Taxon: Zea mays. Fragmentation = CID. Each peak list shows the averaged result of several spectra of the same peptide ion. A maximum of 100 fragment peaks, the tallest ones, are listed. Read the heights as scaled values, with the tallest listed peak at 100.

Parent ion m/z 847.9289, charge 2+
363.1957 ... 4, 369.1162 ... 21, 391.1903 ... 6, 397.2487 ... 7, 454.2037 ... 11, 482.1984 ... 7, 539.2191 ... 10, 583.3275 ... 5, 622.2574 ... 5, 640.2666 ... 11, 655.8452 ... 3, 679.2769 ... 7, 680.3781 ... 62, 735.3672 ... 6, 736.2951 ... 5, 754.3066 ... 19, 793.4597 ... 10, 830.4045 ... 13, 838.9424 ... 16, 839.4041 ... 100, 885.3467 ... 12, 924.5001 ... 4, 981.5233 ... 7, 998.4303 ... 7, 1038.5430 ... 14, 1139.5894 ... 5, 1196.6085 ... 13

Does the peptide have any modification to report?
Yes, as follows: carbamidomethylation on C3.

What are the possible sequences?
QPC(+57.02)IGTGGMIPWHLK
Confidence in the match: very strong, 99%

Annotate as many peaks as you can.
397.2487 [y3], 583.3275 [y4], 680.3781 [y5], 793.4597 [y6], 924.5001 [y7], 981.5233 [y8], 1038.5430 [y9], 1139.5894 [y10], 1196.6085 [y11], 735.3672 [y13++], 369.1162 [b3-NH3], 482.1984 [b4-NH3], 539.2191 [b5-NH3], 640.2666 [b6-NH3], 754.3066 [b8-NH3], 885.3467 [b9-NH3], 998.4303 [b10-NH3], 839.4041 [prec-NH3++]

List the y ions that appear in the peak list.
y3, y4, y5, y6, y7, y8, y9, y10, y11 and y13.